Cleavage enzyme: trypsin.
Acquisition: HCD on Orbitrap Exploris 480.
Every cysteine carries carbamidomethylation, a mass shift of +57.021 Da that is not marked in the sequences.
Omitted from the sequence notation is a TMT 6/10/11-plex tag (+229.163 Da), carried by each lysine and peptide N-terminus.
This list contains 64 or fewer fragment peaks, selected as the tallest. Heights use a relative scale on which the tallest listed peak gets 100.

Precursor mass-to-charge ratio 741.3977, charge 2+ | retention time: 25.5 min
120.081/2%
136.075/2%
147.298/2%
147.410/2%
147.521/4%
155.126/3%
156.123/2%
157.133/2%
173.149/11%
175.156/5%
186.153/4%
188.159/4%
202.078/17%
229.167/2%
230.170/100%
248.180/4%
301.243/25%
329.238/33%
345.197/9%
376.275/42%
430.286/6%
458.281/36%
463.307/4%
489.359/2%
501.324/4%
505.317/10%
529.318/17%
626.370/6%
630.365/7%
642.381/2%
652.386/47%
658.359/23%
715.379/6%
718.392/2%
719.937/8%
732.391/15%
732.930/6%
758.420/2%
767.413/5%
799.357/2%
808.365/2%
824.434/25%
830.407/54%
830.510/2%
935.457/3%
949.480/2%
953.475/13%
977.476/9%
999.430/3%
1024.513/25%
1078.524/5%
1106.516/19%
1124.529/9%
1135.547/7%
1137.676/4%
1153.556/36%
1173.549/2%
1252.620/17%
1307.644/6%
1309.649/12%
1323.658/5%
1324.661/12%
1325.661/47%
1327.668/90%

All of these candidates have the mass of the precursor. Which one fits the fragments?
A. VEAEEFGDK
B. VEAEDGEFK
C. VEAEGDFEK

Candidate C, VEAEGDFEK. Matching the b and y ions to the spectrum gives 10 for A, 12 for B and 16 for C.

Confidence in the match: near certain, 99%
Marked peaks: {"F immonium": 120.081, "whole tag": 230.170, "a1+": 301.243, "b1+": 329.238, "y1+": 376.275, "a2+": 430.286, "b2+": 458.281, "a3+": 501.324, "y2+": 505.317, "b3+": 529.318, "a4+": 630.365, "y3+": 652.386, "b4+": 658.359, "b5+": 715.379, "p-H2O++": 732.391, "y4+": 767.413, "y5+": 824.434, "b6+": 830.407, "y6-H2O+": 935.457, "a7+": 949.480, "y6+": 953.475, "b7+": 977.476, "y7+": 1024.513, "a8+": 1078.524, "b8+": 1106.516, "y8-H2O+": 1135.547, "y8+": 1153.556}